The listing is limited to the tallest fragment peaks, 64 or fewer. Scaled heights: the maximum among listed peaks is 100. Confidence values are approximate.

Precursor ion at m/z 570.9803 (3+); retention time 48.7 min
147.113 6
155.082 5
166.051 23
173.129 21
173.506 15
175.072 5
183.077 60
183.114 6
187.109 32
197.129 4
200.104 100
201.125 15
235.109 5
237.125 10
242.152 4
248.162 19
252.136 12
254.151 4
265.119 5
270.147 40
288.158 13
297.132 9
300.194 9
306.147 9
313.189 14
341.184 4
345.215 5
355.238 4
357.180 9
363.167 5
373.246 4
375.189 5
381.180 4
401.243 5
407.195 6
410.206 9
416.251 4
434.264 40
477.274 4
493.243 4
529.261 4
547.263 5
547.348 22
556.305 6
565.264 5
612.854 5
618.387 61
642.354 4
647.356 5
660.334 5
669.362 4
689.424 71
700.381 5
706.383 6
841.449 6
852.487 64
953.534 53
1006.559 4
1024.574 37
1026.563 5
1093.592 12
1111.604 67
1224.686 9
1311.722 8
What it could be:
#1 AQLSSLSATYAALK[Carboxymethyl]TK | moderate
Labelled peaks: y1 (147.113), internal LS-CO (173.129), internal SS (175.072), b2-NH3 (183.077), internal LS-H2O (183.114), b2 (200.104), internal LS (201.125), internal YA (235.109), internal TY-CO (237.125), internal QL (242.152), y2 (248.162), internal TY (265.119), internal K[Carboxymethyl]T-H2O (270.147), internal K[Carboxymethyl]T (288.158), internal LK[Carboxymethyl] (300.194), internal YAA (306.147), b3 (313.189), y6++ (345.215), internal SSLS (375.189), internal LK[Carboxymethyl]T (401.243), internal ATYA (407.195), y3-H2O (416.251), y3 (434.264), y8++ (477.274), y4 (547.348), y10++ (556.305), y11++ (612.854), y5 (618.387), y12-H2O++ (647.356), b7-H2O (669.362), y6 (689.424), b9-H2O (841.449), y7 (852.487), y8 (953.534), y9-H2O (1006.559), y9 (1024.574), y10-H2O (1093.592), y10 (1111.604), y11 (1224.686), y12 (1311.722)

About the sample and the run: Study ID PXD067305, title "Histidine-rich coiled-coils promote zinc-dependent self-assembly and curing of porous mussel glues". The biological material was derived from Mytilus edulis. The proteins were cleaved with trypsin. Recorded on Orbitrap Fusion.